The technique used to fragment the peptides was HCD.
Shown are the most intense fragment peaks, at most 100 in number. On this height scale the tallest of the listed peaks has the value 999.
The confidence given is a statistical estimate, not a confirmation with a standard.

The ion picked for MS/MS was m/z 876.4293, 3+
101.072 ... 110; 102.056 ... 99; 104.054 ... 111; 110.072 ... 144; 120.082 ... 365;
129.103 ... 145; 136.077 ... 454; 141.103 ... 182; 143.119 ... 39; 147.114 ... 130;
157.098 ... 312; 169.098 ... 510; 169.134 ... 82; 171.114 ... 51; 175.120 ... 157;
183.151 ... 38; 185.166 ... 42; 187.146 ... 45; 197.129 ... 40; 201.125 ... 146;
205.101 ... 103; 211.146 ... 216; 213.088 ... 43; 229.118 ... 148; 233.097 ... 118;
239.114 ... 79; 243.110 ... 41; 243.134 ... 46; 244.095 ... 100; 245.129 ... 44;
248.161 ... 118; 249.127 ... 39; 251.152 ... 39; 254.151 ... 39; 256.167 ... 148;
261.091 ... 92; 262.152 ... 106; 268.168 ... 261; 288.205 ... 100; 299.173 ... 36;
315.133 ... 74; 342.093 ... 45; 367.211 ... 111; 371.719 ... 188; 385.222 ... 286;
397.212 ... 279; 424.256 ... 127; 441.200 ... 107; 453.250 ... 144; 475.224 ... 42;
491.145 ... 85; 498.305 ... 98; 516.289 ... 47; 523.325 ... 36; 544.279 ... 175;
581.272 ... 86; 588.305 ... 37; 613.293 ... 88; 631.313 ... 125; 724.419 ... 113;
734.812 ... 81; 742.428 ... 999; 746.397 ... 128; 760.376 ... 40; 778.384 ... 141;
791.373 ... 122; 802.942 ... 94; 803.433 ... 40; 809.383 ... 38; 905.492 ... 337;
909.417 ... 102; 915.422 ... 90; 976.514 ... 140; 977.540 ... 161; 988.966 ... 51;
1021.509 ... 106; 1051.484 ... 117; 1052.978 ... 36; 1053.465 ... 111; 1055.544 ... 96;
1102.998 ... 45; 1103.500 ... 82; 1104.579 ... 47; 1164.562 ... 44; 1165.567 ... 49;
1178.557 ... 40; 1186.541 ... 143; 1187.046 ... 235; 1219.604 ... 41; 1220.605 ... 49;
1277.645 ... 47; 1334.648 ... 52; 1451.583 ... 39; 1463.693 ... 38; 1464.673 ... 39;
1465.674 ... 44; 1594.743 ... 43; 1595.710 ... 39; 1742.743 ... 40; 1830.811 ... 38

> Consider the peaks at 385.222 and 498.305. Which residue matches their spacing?
Difference 113.083, in line with leucine or isoleucine (L/I) (residue mass 113.084).

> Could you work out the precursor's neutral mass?
The m/z less the proton mass (1.00728), all multiplied by 3, is 2626.266 Da.

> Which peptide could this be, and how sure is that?
1) VGVPAVEFSFMEDDQAYPFLHTK: very strong

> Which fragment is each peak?
101.072  imm Q
102.056  imm E
104.054  imm M
110.072  imm H
120.082  imm F
129.103  a2
136.077  imm Y
141.103  internal-PA-CO
143.119  internal-AV-CO
147.114  y1
157.098  b2
169.098  internal-PA
169.134  internal-VP-CO
171.114  internal-AV
197.129  internal-VP
201.125  internal-VE-CO
229.118  internal-VE
233.097  internal-ME-CO
239.114  internal-HT
244.095  internal-DQ
245.129  internal-PF
248.161  y2
251.152  internal-LH
254.151  internal-GVP
256.167  b3
261.091  internal-ME
268.168  internal-VPA
315.133  internal-DQA
367.211  y3-H2O
371.719  y6 2+
385.222  y3
397.212  internal-PAVE
424.256  b5
453.250  y7 2+
491.145  internal-MEDD
498.305  y4
523.325  b6
544.279  y9-NH3 2+
631.313  internal-PAVEFS
724.419  y6-H2O
742.428  y6
791.373  y20 3+
905.492  y7
976.514  y8
1052.978  y17 2+
1104.579  y9
1164.562  b11
1165.567  b11 isotope
1186.541  y20 2+
1187.046  y20 2+ isotope
1219.604  y10
1220.605  y10 isotope
1334.648  y11
1463.693  y12
1594.743  y13